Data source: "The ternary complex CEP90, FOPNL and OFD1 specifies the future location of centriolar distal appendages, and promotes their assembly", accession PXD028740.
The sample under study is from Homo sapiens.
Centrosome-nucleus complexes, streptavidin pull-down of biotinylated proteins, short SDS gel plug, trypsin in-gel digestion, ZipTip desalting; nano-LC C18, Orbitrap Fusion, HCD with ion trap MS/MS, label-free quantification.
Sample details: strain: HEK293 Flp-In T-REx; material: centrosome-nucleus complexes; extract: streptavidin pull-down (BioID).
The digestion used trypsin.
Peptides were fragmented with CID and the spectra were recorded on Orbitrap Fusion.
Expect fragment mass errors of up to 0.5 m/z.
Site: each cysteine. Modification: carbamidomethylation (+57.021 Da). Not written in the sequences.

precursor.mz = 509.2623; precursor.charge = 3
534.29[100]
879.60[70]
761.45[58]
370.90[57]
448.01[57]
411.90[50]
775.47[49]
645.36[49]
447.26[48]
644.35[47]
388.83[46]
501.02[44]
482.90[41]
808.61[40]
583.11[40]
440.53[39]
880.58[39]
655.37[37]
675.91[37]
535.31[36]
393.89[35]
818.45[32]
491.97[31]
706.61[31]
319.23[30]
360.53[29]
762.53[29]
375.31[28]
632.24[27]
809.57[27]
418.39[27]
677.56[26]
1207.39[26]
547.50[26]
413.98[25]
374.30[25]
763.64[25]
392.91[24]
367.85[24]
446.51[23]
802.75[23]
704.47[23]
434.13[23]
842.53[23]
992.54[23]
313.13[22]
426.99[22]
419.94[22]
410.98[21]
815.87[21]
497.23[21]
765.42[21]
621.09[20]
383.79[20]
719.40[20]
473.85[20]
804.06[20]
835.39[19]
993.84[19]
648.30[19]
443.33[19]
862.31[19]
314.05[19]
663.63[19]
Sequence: N[+0.9840]GLTHQLGGLSQGSR
Probability correct: 85%
Competing matches: NGLTHQ[+0.9840]LGGLSQGSR, 10%
Chemical formula: C62H104N22O23
Error: +0.4 ppm
Explained intensity: 31%
Backbone bonds with an ion: 8 of 14
Residues the ladder does not order: N1-G2, T4-L7, G13-R15
Explained peaks (top candidate):
534.29[100] <y5>
879.60[70] <b9>
761.45[58] <y8>
370.90[57] <?>
448.01[57] <?>
411.90[50] <b8(2+)>
775.47[49] <?>
645.36[49] <?>
447.26[48] <y4>
644.35[47] <?>
388.83[46] <?>
501.02[44] <?>
482.90[41] <?>
808.61[40] <?>
583.11[40] <?>
440.53[39] <b9(2+)>
880.58[39] <b9+i>
655.37[37] <?>
675.91[37] <?>
535.31[36] <y5+i>
393.89[35] <?>
818.45[32] <?>
491.97[31] <?>
706.61[31] <?>
319.23[30] <y3>
360.53[29] <?>
762.53[29] <y8+i>
375.31[28] <?>
632.24[27] <?>
809.57[27] <?>
418.39[27] <?>
677.56[26] <y13(2+)>
1207.39[26] <?>
547.50[26] <?>
413.98[25] <?>
374.30[25] <b7-H2O(2+)>
763.64[25] <?>
392.91[24] <?>
367.85[24] <?>
446.51[23] <?>
802.75[23] <?>
704.47[23] <y7>
434.13[23] <?>
842.53[23] <?>
992.54[23] <b10>
313.13[22] <?>
426.99[22] <?>
419.94[22] <?>
410.98[21] <?>
815.87[21] <?>
497.23[21] <?>
765.42[21] <b7>
621.09[20] <y12(2+)>
383.79[20] <?>
719.40[20] <?>
473.85[20] <?>
804.06[20] <?>
835.39[19] <?>
993.84[19] <?>
648.30[19] <?>
443.33[19] <?>
862.31[19] <?>
314.05[19] <?>
663.63[19] <?>